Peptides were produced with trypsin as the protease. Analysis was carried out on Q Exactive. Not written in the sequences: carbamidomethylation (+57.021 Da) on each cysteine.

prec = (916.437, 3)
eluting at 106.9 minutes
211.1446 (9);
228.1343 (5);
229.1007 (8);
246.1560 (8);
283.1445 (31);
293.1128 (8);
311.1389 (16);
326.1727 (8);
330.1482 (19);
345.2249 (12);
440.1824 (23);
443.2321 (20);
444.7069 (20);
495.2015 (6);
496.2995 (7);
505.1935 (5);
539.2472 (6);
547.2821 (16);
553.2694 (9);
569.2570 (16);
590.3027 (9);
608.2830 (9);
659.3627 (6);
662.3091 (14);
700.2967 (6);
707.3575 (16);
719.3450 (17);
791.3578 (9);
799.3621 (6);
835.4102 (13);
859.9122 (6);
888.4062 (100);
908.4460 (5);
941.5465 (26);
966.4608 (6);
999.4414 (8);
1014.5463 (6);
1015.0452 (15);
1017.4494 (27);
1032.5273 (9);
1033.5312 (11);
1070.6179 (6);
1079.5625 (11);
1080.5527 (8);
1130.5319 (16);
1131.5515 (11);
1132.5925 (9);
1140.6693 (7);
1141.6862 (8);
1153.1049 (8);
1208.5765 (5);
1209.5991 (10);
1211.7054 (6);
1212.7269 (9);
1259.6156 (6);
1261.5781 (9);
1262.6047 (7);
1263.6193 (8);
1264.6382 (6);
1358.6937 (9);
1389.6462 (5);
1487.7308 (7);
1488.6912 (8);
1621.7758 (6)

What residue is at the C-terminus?
That is arginine (R).

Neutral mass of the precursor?
Subtract 1.00728 from the m/z and multiply the result by 3: 2746.289 Da.

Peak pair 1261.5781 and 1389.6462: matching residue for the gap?
For a gap of 128.0681, the match is glutamine (Q), with residue mass 128.0586.

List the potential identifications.
1) FYEIVPEHMLVQMLEPEDSDVAR (confident, 99%)

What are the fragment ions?
888.4062: y8
283.1445: a2
1017.4494: y9
440.1824: b3
444.7069: y8++
311.1389: b2
707.3575: int. PEHMLV
547.2821: y5
1130.5319: y10
662.3091: y6
345.2249: y3
608.2830: int. PEHML
553.2694: b4
791.3578: y7
1261.5781: y11
1358.6937: b11
246.1560: y2
326.1727: int. VPE
1488.6912: y13
293.1128: int. YE
999.4414: y9-H2O
1259.6156: b10
495.2015: int. PEHM
1389.6462: y12
228.1343: int. VQ